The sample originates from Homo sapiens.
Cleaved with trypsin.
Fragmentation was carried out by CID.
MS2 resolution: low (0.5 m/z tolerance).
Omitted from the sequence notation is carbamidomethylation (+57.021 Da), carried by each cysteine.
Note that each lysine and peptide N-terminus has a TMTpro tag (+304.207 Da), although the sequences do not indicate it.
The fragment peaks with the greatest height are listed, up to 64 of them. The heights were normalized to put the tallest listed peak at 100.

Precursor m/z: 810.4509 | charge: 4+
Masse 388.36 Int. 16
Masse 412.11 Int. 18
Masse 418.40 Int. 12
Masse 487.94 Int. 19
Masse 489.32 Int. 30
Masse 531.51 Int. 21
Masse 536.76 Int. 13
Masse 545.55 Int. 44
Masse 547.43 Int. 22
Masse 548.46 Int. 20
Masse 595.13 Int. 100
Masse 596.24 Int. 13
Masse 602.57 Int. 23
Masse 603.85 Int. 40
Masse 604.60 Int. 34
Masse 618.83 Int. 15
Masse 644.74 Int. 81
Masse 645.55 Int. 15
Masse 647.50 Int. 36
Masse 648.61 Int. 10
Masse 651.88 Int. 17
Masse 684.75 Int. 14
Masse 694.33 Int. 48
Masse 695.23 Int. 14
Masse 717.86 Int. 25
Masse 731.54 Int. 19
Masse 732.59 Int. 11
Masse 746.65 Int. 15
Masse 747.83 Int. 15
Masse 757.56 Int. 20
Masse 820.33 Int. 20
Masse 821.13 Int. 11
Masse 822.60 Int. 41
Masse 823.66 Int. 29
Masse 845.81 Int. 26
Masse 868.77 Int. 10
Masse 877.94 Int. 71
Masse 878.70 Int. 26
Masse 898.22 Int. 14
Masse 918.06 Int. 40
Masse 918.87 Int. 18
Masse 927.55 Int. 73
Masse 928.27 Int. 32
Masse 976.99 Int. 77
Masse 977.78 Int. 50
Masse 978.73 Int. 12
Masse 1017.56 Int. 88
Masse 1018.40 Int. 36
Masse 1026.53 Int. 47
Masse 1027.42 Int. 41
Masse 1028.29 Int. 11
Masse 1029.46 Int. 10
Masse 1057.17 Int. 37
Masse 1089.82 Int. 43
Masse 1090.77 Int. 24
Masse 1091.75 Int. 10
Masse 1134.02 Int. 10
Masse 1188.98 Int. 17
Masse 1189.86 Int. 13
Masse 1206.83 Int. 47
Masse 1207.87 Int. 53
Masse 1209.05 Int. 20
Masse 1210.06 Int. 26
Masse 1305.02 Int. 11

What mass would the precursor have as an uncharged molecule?
Multiplying (m/z − 1.00728) by 4 gives a neutral mass of 3237.774 Da.

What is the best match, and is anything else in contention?
LLAENEDVVVVDKPSSIPVHPCGR
P(correct): 0.99

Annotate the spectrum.
b13^2+ at 1017.56, y15^2+ at 976.99, y13^2+ at 877.94, y16^2+ at 1026.53, y11 at 1206.83, b7 at 1089.82, y7 at 822.60, y4 at 489.32, b5 at 845.81, y17^3+ at 717.86, b7 M+1 at 1090.77, b3 at 602.57, y12^3+ at 547.43, b2 at 531.51, y12^2+ at 820.33, b4 at 731.54, y7^2+ at 412.11, b8 or y19-H2O^2+ at 1188.98, y14^3+ at 618.83, y16^3+ at 684.75, b1 at 418.40, b4 M+1 at 732.59

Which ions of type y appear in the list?
y4, y7, y11, y12, y13, y14, y15, y16 and y17.

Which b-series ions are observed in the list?
b1, b2, b3, b4, b5, b7 and b13.